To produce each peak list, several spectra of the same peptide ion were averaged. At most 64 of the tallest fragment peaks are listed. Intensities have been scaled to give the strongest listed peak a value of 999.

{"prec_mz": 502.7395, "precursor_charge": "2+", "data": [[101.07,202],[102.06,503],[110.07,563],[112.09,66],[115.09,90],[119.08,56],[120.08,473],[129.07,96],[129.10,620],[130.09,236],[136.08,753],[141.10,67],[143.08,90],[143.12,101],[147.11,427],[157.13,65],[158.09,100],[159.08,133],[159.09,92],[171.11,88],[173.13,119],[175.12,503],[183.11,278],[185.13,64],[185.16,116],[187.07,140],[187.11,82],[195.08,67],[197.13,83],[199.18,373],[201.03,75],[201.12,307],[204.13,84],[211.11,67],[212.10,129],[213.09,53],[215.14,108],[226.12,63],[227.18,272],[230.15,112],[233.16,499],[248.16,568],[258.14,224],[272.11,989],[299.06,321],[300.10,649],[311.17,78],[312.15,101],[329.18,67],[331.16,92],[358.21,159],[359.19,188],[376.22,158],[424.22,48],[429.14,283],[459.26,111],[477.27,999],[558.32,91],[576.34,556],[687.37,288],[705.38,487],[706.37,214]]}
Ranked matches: {"C[+39.9949]GVEVTQTK": "very high"}
Modified residues: cyclised carbamidomethylation on C1
Bond coverage: 7 of 8
Protein match: DNA-directed RNA polymerase subunit beta' (rpoC, P0A8T7)
Location: 88-96
Organism: Escherichia coli
Stretches of unproven order: C1-G2
Fragment ions:
Imm-Q	101.07
Imm-E	102.06
y1-H2O	129.10
y1-NH3	130.09
y1	147.11
internal-VT-CO	173.13
internal-VT-H2O	183.11
b2	201.03
internal-VT	201.12
y2-H2O	230.15
y2	248.16
a3	272.11
b3	300.10
internal-VTQ-H2O	311.17
internal-VTQ	329.18
internal-TQT	331.16
y3-H2O	358.21
y3-NH3	359.19
y3	376.22
b4	429.14
y4-H2O	459.26
y4	477.27
y5-H2O	558.32
y5	576.34
y6-H2O	687.37
y6	705.38
y6 iso1	706.37

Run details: Taxonomy: Escherichia coli. Method used for fragmentation: HCD.